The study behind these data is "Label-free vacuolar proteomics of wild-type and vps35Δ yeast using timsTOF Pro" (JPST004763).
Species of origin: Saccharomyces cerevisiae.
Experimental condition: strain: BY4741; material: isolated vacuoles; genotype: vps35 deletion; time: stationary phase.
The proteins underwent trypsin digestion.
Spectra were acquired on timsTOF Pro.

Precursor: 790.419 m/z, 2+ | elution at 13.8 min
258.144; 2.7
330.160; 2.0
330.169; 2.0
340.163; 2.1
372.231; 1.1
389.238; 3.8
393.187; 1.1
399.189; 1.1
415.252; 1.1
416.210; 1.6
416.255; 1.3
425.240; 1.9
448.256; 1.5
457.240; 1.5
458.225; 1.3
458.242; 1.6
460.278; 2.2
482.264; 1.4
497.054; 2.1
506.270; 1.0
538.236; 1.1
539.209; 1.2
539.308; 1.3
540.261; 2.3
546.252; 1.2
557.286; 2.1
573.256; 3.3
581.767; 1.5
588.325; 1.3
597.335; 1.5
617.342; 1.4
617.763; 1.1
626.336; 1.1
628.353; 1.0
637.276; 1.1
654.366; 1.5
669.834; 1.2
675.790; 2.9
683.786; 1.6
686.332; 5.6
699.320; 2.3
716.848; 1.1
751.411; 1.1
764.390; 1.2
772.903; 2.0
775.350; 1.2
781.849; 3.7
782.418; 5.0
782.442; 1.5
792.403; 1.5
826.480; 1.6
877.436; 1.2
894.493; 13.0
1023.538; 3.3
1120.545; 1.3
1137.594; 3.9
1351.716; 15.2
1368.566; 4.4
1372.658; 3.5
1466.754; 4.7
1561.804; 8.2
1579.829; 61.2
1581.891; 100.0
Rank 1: LDTLNEPSAHLIEK [0.99]
Monoisotopic mass: 1578.8253 Da | Cleavages seen: 7 of 13 | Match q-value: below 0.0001 | Precursor neutral mass: 1578.823 Da | Order not fixed by the main ion series: P7-L11, I12-K14
Peak assignments:
258.144; 2.7 y2-H2O
330.160; 2.0 ?
330.169; 2.0 b3
340.163; 2.1 ?
372.231; 1.1 ?
389.238; 3.8 y3
393.187; 1.1 ?
399.189; 1.1 ?
415.252; 1.1 ?
416.210; 1.6 ?
416.255; 1.3 ?
425.240; 1.9 b4-H2O
448.256; 1.5 ?
457.240; 1.5 ?
458.225; 1.3 ?
458.242; 1.6 ?
460.278; 2.2 ?
482.264; 1.4 ?
497.054; 2.1 ?
506.270; 1.0 ?
538.236; 1.1 ?
539.209; 1.2 ?
539.308; 1.3 ?
540.261; 2.3 b5-NH3
546.252; 1.2 ?
557.286; 2.1 b5
573.256; 3.3 ?
581.767; 1.5 ?
588.325; 1.3 ?
597.335; 1.5 ?
617.342; 1.4 ?
617.763; 1.1 ?
626.336; 1.1 ?
628.353; 1.0 ?
637.276; 1.1 ?
654.366; 1.5 ?
669.834; 1.2 ?
675.790; 2.9 ?
683.786; 1.6 ?
686.332; 5.6 b6
699.320; 2.3 ?
716.848; 1.1 ?
751.411; 1.1 ?
764.390; 1.2 ?
772.903; 2.0 ?
775.350; 1.2 ?
781.849; 3.7 ?
782.418; 5.0 ?
782.442; 1.5 ?
792.403; 1.5 ?
826.480; 1.6 ?
877.436; 1.2 ?
894.493; 13.0 y8
1023.538; 3.3 y9
1120.545; 1.3 y10-NH3
1137.594; 3.9 y10
1351.716; 15.2 y12
1368.566; 4.4 ?
1372.658; 3.5 ?
1466.754; 4.7 y13
1561.804; 8.2 ?
1579.829; 61.2 precursor
1581.891; 100.0 ?